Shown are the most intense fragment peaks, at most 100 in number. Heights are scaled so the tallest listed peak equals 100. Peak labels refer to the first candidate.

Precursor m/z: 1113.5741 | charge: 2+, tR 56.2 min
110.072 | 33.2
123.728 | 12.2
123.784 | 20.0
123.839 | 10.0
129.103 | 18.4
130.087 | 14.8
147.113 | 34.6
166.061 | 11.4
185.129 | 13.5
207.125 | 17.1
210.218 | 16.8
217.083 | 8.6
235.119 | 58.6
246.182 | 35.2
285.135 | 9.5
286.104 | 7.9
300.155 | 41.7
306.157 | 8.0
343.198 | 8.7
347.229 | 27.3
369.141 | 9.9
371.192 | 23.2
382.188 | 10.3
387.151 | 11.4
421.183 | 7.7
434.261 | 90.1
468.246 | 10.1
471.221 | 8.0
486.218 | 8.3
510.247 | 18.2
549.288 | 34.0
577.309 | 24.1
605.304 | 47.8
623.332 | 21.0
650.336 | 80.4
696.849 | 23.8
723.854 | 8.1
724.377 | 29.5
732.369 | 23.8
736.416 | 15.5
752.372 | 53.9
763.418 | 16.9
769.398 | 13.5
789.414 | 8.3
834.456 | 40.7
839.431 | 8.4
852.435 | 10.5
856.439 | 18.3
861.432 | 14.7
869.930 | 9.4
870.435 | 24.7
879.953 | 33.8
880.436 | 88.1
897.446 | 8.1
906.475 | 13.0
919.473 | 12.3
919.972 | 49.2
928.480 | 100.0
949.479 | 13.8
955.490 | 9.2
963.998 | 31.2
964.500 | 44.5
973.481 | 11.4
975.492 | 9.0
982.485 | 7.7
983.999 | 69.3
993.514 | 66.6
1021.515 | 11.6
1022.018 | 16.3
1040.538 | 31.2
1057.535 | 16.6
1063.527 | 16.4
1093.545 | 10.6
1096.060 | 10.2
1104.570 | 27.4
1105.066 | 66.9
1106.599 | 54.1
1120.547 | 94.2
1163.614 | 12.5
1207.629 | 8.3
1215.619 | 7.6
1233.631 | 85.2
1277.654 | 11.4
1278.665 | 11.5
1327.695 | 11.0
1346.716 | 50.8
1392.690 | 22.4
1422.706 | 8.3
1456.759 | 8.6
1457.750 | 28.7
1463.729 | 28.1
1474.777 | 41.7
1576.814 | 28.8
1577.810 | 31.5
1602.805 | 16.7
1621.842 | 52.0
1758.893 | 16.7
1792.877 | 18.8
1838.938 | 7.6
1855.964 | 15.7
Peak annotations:
mz,ion
147.11,y1
246.18,y2
347.23,y3
434.26,y4
549.29,y5
650.34,y6
763.42,y7
834.46,y8
949.48,y9
1063.53,y10
1120.55,y11
1233.63,y12
1346.72,y13
1474.78,y14
1621.84,y15
1758.89,y16
879.95,y16++
1855.96,y17
928.48,y17++
964.00,y18++
1021.52,y19++
185.13,b2
300.16,b3
371.19,b4
468.25,b5
605.30,b6
752.37,b7
880.44,b8
993.51,b9
1106.60,b10
1163.61,b11
1277.65,b12
1392.69,b13
696.85,b13++
1463.73,b14
732.37,b14++
1576.81,b15
839.43,b16++
1792.88,b17
129.10,y1-H2O
130.09,y1-NH3
1215.62,y12-H2O
1456.76,y14-H2O
1457.75,y14-NH3
1838.94,y17-NH3
919.47,y17-H2O++
919.97,y17-NH3++
955.49,y18-NH3++
723.85,b14-NH3++
343.20,a4
577.31,a6
724.38,a7
852.44,a8
1104.57,parent-H2O++
1105.07,parent-NH3++
207.13,PH-CO internal
217.08,TD internal
235.12,PH internal
285.14,HF internal
306.16,APH internal
382.19,PHF internal
421.18,DAPH internal
510.25,PHFQ internal
623.33,PHFQI internal
736.42,PHFQIL internal
110.07,imm H
964.50,y18++ 13C
1022.02,y19++ 13C
1278.67,b12 13C
1577.81,b15 13C
Possible peptides:
1. IADAPHFQILGNDAITDSTVK (confidence 99%)
Modified residues: none | Formula: C98H156N26O33 | Theoretical neutral mass: 2225.1328 Da | Bond coverage: 19 of 20 | Precursor neutral mass: 2225.134 Da | Order not fixed by the main ion series: I1-A2

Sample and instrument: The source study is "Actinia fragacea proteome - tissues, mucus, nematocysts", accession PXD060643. Species: Actinia fragacea. Sample conditions: extract: SDT buffer protein extract, trypsin digest. Digestion was done with trypsin. Measured on Q Exactive HF (HCD).